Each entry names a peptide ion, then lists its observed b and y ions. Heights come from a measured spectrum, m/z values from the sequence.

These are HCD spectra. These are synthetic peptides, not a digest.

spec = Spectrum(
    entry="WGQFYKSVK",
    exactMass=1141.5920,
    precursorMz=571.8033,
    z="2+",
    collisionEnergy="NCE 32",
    data={956.520: (100, "y8"), 147.113: (65, "y1"), 771.440: (62, "y6"), 333.213: (47, "y3"), 624.372: (39, "y5"), 478.764: (32, "y8++"), 372.167: (30, "b3"), 244.108: (28, "b2"), 461.308: (25, "y4"), 899.499: (25, "y7"), 246.181: (14, "y2"), 450.253: (11, "y7++"), 897.425: (7, "b7"), 996.494: (7, "b8"), 519.235: (6, "b4"), 682.298: (6, "b5"), 386.224: (4, "y6++"), 449.216: (1, "b7++")}
)

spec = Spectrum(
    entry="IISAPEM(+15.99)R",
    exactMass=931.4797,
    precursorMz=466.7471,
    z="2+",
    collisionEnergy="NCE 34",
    data={706.319: (100, "y6"), 227.175: (31, "b2"), 548.250: (29, "y4"), 274.628: (15, "y4++"), 175.119: (10, "y1"), 322.154: (10, "y2"), 619.287: (10, "y5"), 819.403: (10, "y7"), 314.207: (6, "b3")}
)

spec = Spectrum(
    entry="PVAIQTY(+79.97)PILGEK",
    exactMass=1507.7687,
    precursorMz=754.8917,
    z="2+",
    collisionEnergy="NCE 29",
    data={268.166: (100, "b3"), 1000.475: (55, "y8"), 1312.655: (48, "y11"), 197.128: (42, "b2"), 1241.618: (42, "y10"), 656.398: (33, "y6"), 381.250: (25, "b4"), 333.177: (21, "y3"), 899.427: (19, "y7"), 564.770: (17, "y9++"), 147.113: (16, "y1"), 446.261: (15, "y4"), 1128.534: (12, "y9"), 509.308: (8, "b5"), 621.312: (8, "y10++"), 656.831: (4, "y11++"), 853.386: (4, "b7"), 1063.522: (4, "b9"), 1411.723: (4, "y12"), 706.365: (3, "y12++"), 1176.606: (3, "b10")}
)

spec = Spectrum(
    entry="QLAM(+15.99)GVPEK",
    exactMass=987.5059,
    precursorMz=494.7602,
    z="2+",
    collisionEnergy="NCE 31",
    data={373.208: (100, "y3"), 529.298: (23, "y5"), 747.371: (22, "y7"), 147.113: (18, "y1"), 676.333: (11, "y6"), 242.150: (6, "b2"), 276.155: (5, "y2"), 338.670: (5, "y6++"), 313.187: (3, "b3"), 472.277: (3, "y4"), 860.455: (2, "y8"), 616.312: (1, "b6")}
)

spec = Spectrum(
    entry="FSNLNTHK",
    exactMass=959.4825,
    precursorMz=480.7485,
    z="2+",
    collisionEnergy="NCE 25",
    data={726.389: (100, "y6"), 813.421: (79, "y7"), 407.214: (67, "y7++"), 235.108: (44, "b2"), 363.698: (39, "y6++"), 499.262: (35, "y4"), 612.346: (32, "y5"), 147.113: (16, "y1"), 349.151: (15, "b3"), 284.172: (13, "y2"), 385.219: (11, "y3"), 462.235: (7, "b4"), 306.677: (1, "y5++")}
)

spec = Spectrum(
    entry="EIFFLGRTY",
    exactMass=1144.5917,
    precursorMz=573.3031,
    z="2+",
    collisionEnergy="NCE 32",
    data={496.251: (100, "y4"), 609.336: (84, "y5"), 903.472: (65, "y7"), 756.404: (56, "y6"), 243.134: (53, "b2"), 390.202: (17, "b3"), 182.081: (10, "y1"), 283.129: (6, "y2"), 378.706: (5, "y6++"), 439.230: (4, "y3"), 537.271: (4, "b4"), 452.240: (3, "y7++"), 305.171: (1, "y5++"), 863.477: (1, "b7")}
)

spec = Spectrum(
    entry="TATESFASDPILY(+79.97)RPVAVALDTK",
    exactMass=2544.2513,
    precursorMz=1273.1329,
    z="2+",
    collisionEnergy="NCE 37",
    data={248.160: (100, "y2"), 1635.887: (76, "y14"), 547.309: (56, "y5"), 818.447: (54, "y14++"), 173.092: (42, "b2"), 363.187: (42, "y3"), 274.140: (28, "b3"), 147.113: (24, "y1"), 476.271: (24, "y4"), 913.535: (23, "y9"), 490.214: (22, "b5"), 646.377: (18, "y6"), 717.414: (18, "y7"), 919.477: (17, "y16++"), 1312.666: (17, "y11"), 1425.750: (15, "y12"), 1069.636: (14, "y10"), 910.379: (11, "b9"), 403.182: (10, "b4"), 708.320: (10, "b7"), 954.995: (8, "y17++"), 637.283: (7, "b6")}
)

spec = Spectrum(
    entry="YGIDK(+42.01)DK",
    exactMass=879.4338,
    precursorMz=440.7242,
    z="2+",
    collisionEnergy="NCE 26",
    data={717.378: (100, "y6"), 547.272: (42, "y4"), 660.356: (35, "y5"), 221.092: (19, "b2"), 432.245: (12, "y3"), 262.140: (5, "y2"), 330.682: (5, "y5++"), 147.113: (2, "y1"), 334.176: (2, "b3"), 449.203: (2, "b4"), 734.336: (1, "b6")}
)

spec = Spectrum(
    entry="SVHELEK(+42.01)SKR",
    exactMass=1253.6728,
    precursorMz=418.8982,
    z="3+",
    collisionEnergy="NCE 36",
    data={390.246: (100, "y3"), 175.119: (77, "y1"), 802.478: (61, "y6"), 560.352: (55, "y4"), 689.394: (50, "y5"), 931.521: (47, "y7"), 534.793: (35, "y8++"), 280.679: (27, "y4++"), 303.214: (22, "y2"), 324.167: (22, "b3"), 453.209: (21, "b4"), 466.264: (19, "y7++"), 401.743: (14, "y6++"), 345.201: (10, "y5++"), 187.108: (7, "b2"), 195.627: (6, "y3++"), 566.293: (6, "b5"), 695.336: (3, "b6")}
)

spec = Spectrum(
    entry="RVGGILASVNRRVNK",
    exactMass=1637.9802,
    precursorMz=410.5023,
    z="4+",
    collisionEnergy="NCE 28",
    data={522.307: (100, "y9++"), 483.304: (54, "b5"), 578.849: (44, "y10++"), 370.220: (42, "b4"), 486.789: (32, "y8++"), 386.235: (12, "y10+++"), 348.540: (5, "y9+++"), 596.388: (5, "b6"), 313.198: (2, "b3"), 443.272: (2, "y7++"), 498.299: (2, "b14+++"), 147.113: (1, "y1")}
)

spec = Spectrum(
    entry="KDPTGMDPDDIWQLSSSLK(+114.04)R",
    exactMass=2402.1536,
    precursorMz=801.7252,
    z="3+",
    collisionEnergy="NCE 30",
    data={791.437: (100, "y6"), 904.521: (69, "y7"), 1185.509: (46, "b11"), 704.405: (36, "y5"), 1032.580: (34, "y8"), 1072.425: (26, "b10"), 745.319: (19, "b7"), 617.373: (17, "y4"), 750.327: (17, "b13++"), 686.298: (11, "b12++"), 1218.659: (10, "y9"), 1371.589: (10, "b12"), 175.119: (9, "y1"), 417.257: (9, "y2"), 530.341: (9, "y3"), 806.869: (8, "b14++"), 1080.523: (8, "y18++"), 536.716: (7, "b10++"), 244.129: (6, "b2"), 609.833: (6, "y9++"), 630.292: (6, "b6"), 1499.647: (5, "b13"), 452.764: (4, "y7++"), 593.258: (4, "b11++"), 850.385: (4, "b15++"), 957.398: (4, "b9"), 499.251: (3, "b5"), 829.928: (3, "y13++")}
)

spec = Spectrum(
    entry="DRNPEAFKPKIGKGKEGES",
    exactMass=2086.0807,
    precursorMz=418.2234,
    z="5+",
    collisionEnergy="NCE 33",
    data={386.178: (100, "b3"), 565.314: (36, "y11++"), 272.135: (24, "b2"), 106.050: (20, "y1"), 492.612: (16, "y14+++"), 629.362: (14, "y12++"), 556.318: (10, "b15+++"), 606.273: (9, "y6"), 791.389: (9, "y8"), 904.473: (7, "y9"), 468.933: (5, "y13+++"), 516.788: (5, "y10++"), 452.740: (4, "y9++"), 396.198: (3, "y8++"), 419.910: (3, "y12+++"), 494.612: (3, "b13+++"), 367.688: (2, "y7++"), 377.212: (2, "y11+++"), 612.274: (2, "b5"), 702.896: (2, "y13++"), 741.415: (2, "b13++"), 1032.568: (2, "y10"), 1129.621: (2, "y11"), 483.231: (1, "b4"), 535.626: (1, "y15+++"), 549.251: (1, "y5")}
)

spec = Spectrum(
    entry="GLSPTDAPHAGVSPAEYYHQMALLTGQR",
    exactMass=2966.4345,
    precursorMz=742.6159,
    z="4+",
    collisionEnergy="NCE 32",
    data={171.113: (100, "b2"), 904.106: (66, "y25+++"), 1017.551: (56, "y9"), 933.117: (49, "y26+++"), 258.145: (43, "b3"), 871.755: (41, "y24+++"), 577.809: (39, "y10++"), 758.452: (38, "y7"), 1010.999: (36, "y18++"), 1046.518: (32, "y19++"), 574.331: (31, "y5"), 932.954: (31, "y16++"), 776.051: (30, "y21+++"), 461.247: (29, "y4"), 687.415: (26, "y6"), 1154.610: (26, "y10"), 1163.573: (22, "y21++"), 838.073: (21, "y23+++"), 175.119: (19, "y1"), 360.199: (19, "y3"), 743.701: (19, "y20+++"), 740.872: (16, "y12++"), 593.294: (14, "y15+++"), 659.340: (12, "y11++"), 744.360: (12, "b16++"), 799.730: (12, "y22+++"), 1317.673: (11, "y11"), 840.912: (10, "y14++"), 982.488: (9, "y17++"), 509.279: (6, "y9++"), 674.335: (6, "y18+++"), 805.393: (6, "y13++"), 1115.047: (6, "y20++"), 622.305: (5, "y16+++"), 836.406: (5, "b24+++"), 571.272: (4, "b6"), 303.178: (2, "y2"), 355.198: (2, "b4"), 870.088: (2, "b25+++"), 1004.480: (2, "b11")}
)

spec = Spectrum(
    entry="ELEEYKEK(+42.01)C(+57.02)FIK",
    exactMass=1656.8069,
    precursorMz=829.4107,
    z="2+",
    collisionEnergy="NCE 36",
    data={243.134: (100, "b2"), 147.113: (88, "y1"), 866.444: (88, "y6"), 994.539: (74, "y7"), 567.296: (68, "y4"), 737.401: (66, "y5"), 260.197: (50, "y2"), 372.177: (47, "b3"), 1157.602: (46, "y8"), 407.265: (28, "y3"), 1286.645: (26, "y9"), 501.219: (20, "b4"), 497.773: (19, "y7++"), 1415.688: (18, "y10"), 579.305: (15, "y8++"), 921.420: (14, "b7"), 708.347: (11, "y10++"), 1091.526: (10, "b8"), 764.889: (9, "y11++"), 1251.556: (7, "b9"), 643.826: (6, "y9++"), 664.282: (6, "b5"), 792.377: (4, "b6")}
)